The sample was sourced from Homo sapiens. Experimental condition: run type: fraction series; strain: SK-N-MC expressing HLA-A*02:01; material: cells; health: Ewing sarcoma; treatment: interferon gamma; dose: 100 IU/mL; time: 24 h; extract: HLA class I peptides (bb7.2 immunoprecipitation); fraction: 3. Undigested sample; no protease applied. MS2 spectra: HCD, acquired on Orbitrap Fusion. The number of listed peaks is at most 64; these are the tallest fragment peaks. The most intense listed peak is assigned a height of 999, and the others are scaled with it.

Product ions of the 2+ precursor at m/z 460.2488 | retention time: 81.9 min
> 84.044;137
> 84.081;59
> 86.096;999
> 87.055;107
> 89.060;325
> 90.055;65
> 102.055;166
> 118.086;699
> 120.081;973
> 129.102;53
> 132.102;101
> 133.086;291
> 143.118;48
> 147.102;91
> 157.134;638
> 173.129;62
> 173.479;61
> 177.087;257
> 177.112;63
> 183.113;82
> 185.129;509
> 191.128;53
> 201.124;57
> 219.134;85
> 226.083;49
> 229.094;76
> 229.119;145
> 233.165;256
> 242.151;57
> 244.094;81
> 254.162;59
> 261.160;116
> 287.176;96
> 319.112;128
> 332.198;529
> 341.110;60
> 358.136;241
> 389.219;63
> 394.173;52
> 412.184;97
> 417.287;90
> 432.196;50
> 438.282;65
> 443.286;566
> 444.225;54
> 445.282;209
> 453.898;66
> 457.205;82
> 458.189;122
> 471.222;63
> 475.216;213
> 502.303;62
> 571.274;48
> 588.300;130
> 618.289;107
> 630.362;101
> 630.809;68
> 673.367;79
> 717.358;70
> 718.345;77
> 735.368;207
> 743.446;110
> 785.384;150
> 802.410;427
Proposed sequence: ALFLGGNEV, probability 0.99
Mods: none
Elemental formula: C42H66N10O13
Error: +2.1 ppm
Residues whose order the peaks leave open: A1-L2, G6-N7
Peak assignments: [(86.096, "Imm-L/I"), (120.081, "Imm-F"), (118.086, "y1+"), (157.134, "a2+"), (332.198, "b3+"), (185.129, "b2+"), (802.410, "b8+"), (233.165, "int(LF-CO)"), (358.136, "int(GGNE)"), (475.216, "y5+"), (445.282, "b4+"), (735.368, "y7+"), (102.055, "Imm-E"), (785.384, "b8-NH3+"), (229.119, "y2-H2O+"), (84.044, "Imm-E-H2O"), (588.300, "y6+"), (458.189, "y5-NH3+"), (261.160, "int(LF)"), (87.055, "Imm-N"), (417.287, "a4+"), (457.205, "y5-H2O+"), (244.094, "int(NE)"), (673.367, "b7+"), (718.345, "y7-NH3+"), (229.094, "int(GGN)"), (717.358, "y7-H2O+"), (502.303, "b5+"), (226.083, "int(NE-H2O)"), (571.274, "y6-NH3+")]